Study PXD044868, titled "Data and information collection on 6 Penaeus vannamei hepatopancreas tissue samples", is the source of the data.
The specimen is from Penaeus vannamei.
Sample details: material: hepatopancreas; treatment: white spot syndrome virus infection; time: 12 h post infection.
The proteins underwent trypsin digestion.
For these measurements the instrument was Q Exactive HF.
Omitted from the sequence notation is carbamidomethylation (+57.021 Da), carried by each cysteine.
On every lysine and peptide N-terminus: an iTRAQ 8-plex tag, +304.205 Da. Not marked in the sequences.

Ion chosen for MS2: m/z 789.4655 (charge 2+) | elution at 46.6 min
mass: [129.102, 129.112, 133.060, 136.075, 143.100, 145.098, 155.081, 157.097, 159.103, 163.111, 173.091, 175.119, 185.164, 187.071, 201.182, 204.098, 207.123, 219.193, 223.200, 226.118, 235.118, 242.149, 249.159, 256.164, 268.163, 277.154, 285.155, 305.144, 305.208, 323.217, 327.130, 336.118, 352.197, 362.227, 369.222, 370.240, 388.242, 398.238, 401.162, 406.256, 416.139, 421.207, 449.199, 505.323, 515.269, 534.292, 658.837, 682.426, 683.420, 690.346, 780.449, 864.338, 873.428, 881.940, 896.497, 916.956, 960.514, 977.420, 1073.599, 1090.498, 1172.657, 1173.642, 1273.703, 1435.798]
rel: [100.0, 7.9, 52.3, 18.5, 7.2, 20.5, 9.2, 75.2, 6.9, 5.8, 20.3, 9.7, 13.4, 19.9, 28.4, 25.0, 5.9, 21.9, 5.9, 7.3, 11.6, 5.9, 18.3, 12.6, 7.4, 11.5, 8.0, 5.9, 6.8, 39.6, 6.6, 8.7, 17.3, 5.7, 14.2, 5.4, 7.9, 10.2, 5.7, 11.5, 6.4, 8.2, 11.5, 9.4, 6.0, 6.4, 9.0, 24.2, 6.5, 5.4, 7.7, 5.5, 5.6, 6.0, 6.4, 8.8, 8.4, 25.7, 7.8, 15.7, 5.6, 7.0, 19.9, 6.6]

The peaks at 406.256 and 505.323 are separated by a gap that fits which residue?
The gap equals 99.067 and corresponds to valine (V), which has a residue mass of 99.068.

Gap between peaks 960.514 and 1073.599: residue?
The separation is 113.085, consistent with leucine or isoleucine (L/I) at residue mass 113.084.

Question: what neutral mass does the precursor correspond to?
It comes to 1576.916 Da, via (m/z − 1.00728) × 2.

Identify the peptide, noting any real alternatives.
1. TVIYDLTVPPR	confident, 99%

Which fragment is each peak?
175.119: y1, 369.222: y3, 682.426: y6, 960.514: y8, 1073.599: y9, 1172.657: y10, 406.256: b1, 505.323: b2, 896.497: b5, 352.197: y3-NH3, 780.449: precursor-H2O(2+), 129.112: immonium R, 136.075: immonium Y, 305.208: tag ion